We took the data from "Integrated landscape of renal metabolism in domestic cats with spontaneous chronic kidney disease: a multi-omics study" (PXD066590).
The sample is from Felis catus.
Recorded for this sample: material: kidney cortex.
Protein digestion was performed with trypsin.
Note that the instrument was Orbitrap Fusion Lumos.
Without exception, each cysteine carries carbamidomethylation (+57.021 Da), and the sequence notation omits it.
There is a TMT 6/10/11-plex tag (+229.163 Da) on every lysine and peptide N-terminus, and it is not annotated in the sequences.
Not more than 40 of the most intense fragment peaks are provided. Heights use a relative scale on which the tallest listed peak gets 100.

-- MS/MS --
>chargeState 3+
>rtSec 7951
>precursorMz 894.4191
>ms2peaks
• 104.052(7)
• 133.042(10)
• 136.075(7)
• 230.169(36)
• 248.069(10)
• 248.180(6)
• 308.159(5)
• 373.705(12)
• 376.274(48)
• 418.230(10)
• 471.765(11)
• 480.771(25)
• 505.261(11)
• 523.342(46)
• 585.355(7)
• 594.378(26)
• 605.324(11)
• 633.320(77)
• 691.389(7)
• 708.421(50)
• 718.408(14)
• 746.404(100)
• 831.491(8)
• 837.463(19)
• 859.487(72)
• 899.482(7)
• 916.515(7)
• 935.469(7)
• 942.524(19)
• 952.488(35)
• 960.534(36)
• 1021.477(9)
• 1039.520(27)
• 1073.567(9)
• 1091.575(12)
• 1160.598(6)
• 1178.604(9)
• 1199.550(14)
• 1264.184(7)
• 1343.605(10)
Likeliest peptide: GMSQLITMSCGSCSN[Deamidated]ENAFK 0.99
Theoretical neutral mass: 2680.2371 Da | Mass error: -0.6 ppm | Share of listed intensity explained: 88% | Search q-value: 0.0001 | Species: Felis catus | Order taken from the database: G1-M2, G11-S12
Annotated peaks: 746.404: b5+ | 633.320: b4+ | 859.487: b6+ | 708.421: y4+ | 376.274: y1+ | 523.342: y2+ | 960.534: b7+ | 230.169: cleaved tag | 952.488: y6+ | 1039.520: y7+ | 594.378: y3+ | 837.463: y5+ | 942.524: b7-H2O+ | 718.408: a5+ | 1199.550: y8+ | 1091.575: b8+ | 605.324: a4+ | 505.261: b3+ | 1343.605: y10+ | 248.069: int(SC) | 418.230: b2+ | 133.042: Imm-C(cam) | 1178.604: b9+ | 1073.567: b8-H2O+ | 831.491: a6+ | 935.469: y6-NH3+ | 104.052: Imm-M | 691.389: y4-NH3+ | 1160.598: b9-H2O+